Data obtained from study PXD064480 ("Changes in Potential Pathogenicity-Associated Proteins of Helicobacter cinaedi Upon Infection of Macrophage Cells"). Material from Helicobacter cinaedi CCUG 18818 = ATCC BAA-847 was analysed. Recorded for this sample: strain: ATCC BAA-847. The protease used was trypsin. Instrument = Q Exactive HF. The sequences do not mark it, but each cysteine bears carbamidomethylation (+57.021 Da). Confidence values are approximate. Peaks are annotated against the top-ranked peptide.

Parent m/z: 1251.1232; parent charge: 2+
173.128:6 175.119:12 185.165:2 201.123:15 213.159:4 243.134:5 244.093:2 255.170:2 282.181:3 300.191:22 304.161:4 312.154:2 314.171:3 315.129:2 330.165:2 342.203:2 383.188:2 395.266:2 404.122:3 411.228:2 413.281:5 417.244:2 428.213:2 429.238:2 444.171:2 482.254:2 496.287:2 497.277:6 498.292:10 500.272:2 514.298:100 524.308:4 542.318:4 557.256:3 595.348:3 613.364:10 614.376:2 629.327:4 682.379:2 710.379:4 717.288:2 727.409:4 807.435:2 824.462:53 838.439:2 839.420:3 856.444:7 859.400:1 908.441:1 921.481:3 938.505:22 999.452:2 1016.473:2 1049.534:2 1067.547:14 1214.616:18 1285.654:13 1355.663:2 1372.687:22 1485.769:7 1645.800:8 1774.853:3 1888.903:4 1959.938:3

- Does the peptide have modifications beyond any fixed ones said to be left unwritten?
  Nope.

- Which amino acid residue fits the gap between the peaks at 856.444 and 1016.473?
  With a residue mass of 160.031, cysteine (C) with carbamidomethylation matches the gap of 160.029.

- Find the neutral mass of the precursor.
  A neutral mass of 2500.232 Da follows from (m/z − 1.00728) × 2.

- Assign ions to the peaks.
  a2 173.128
y1 175.119
internal-LV-28 185.165
b2 201.123
internal-LV 213.159
internal-LE 243.134
internal-NE 244.093
b3-18 282.181
b3 300.191
y2 304.161
internal-LEA 314.171
internal-EAN 315.129
internal-VLE 342.203
b4-18 395.266
internal-NEC 404.122
y3 417.244
internal-LEAN 428.213
internal-EANE 444.171
y4-18 496.287
y4 514.298
b5-18 524.308
b5 542.318
b6-18 595.348
b7-17 710.379
y7-17 807.435
y7 824.462
b8-18 838.439
b8-17 839.420
b8 856.444
y8-17 921.481
y8 938.505
b9-17 999.452
b9 1016.473
y9-18 1049.534
y9 1067.547
y10 1214.616
y11 1285.654
y12-17 1355.663
y12 1372.687
y13 1485.769
y14 1645.800
y17 1959.938

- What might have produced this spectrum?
  1) SLVLEANECLSAFENPNVPIER: 0.99

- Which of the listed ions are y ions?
  y1, y2, y3, y4, y7, y8, y9, y10, y11, y12, y13, y14 and y17.

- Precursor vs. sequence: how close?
  Calculated m/z: 1251.1207; error: +2.0 ppm.

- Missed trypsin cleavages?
  Count: 0.

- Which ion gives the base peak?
  You are looking at y4 at m/z 514.298, which corresponds to the last 4 residues (PIER), charge 1+.